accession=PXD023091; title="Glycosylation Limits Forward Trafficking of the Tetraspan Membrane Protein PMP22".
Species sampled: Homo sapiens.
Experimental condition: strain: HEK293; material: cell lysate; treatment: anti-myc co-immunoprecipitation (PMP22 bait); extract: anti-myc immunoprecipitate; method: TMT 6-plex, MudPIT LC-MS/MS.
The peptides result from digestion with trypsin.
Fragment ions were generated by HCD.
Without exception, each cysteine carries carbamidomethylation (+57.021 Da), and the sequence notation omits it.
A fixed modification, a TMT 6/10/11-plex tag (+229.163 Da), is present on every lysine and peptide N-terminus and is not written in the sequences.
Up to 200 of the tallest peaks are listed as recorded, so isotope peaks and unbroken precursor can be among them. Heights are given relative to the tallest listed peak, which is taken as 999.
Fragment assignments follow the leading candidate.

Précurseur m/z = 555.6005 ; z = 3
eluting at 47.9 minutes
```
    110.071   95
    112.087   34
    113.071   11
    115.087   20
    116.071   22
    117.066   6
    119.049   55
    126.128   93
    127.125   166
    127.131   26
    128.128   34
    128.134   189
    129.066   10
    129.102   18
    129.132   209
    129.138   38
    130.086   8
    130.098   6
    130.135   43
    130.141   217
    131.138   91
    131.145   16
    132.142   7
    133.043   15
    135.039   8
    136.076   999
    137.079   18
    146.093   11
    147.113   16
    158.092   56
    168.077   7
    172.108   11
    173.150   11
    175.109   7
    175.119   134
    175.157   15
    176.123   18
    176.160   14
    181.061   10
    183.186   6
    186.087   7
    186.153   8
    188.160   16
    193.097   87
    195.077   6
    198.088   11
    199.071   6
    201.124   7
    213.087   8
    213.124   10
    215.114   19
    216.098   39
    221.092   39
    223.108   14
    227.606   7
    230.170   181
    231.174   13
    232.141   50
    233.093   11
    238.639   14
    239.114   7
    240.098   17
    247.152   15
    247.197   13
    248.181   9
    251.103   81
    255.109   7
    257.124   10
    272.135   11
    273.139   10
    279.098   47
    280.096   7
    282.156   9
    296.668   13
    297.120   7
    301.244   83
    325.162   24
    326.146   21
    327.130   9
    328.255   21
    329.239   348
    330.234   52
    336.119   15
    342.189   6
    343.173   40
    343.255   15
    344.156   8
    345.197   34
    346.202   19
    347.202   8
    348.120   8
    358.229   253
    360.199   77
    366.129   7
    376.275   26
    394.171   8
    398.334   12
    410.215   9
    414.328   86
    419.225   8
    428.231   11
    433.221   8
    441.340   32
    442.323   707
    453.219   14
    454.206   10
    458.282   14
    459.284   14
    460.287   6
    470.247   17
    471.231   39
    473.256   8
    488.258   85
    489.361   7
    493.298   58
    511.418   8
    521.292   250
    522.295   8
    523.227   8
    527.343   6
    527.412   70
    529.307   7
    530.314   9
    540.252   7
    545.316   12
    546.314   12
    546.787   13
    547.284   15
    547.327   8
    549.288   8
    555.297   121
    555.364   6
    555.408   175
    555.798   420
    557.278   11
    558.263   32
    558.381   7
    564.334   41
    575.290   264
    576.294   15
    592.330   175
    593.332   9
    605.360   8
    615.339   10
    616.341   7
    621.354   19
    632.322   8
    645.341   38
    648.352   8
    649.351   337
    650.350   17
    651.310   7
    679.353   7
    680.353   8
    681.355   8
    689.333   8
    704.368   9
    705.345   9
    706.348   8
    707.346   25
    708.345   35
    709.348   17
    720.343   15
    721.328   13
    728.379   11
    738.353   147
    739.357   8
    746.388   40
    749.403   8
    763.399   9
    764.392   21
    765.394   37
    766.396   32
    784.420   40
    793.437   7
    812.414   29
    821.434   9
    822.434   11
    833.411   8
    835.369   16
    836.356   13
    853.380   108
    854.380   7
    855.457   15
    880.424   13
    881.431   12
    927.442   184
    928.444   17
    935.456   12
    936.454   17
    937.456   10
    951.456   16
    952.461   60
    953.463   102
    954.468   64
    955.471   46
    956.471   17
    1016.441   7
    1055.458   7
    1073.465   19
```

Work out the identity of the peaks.
175.12  y1 +R
232.14  y2 +G
360.20  y3 +Q
488.26  y4 +Q
575.29  y5 +S
738.35  y6 +Y
853.38  y7 +D
1016.44  y8 +Y
1073.47  y9 +G
358.23  b1 +Q
521.29  b2 +Y
592.33  b3 +A
649.35  b4 +G
812.41  b5 +Y
927.44  b6 +D
158.09  y1-NH3
215.11  y2-NH3
342.19  y3-H2O
343.17  y3-NH3
470.25  y4-H2O
471.23  y4-NH3
557.28  y5-H2O
558.26  y5-NH3
720.34  y6-H2O
721.33  y6-NH3
835.37  y7-H2O
836.36  y7-NH3
1055.46  y9-H2O
632.32  b4-NH3
330.23  a1
493.30  a2
564.33  a3
621.35  a4
784.42  a5
129.07  int AG
186.09  int QG
193.10  int GY-CO
198.09  int SQ-H2O
216.10  int SQ
221.09  int GY
223.11  int YS-CO
233.09  int YS-H2O
251.10  int YS
257.12  int QQ
279.10  int YD
326.15  int SQQ-H2O
336.12  int GYD
344.16  int SQQ
348.12  int DYS-H2O
366.13  int DYS
112.09  imm R-NH3
136.08  imm Y
230.17  cleaved tag
126.13  tag reporter
127.13  tag reporter
127.13  tag reporter
128.13  tag reporter
128.13  tag reporter
129.13  tag reporter
129.14  tag reporter
130.14  tag reporter
130.14  tag reporter
131.14  tag reporter
131.15  tag reporter
132.14  tag reporter iso1
137.08  imm Y iso1
176.12  y1 iso1
231.17  cleaved tag iso1
522.30  b2 iso1
576.29  y5 iso1
593.33  b3 iso1
650.35  b4 iso1
739.36  y6 iso1
854.38  y7 iso1
928.44  b6 iso1

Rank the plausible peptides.
QYAGYDYSQQGR
Estimated confidence: confident, 99%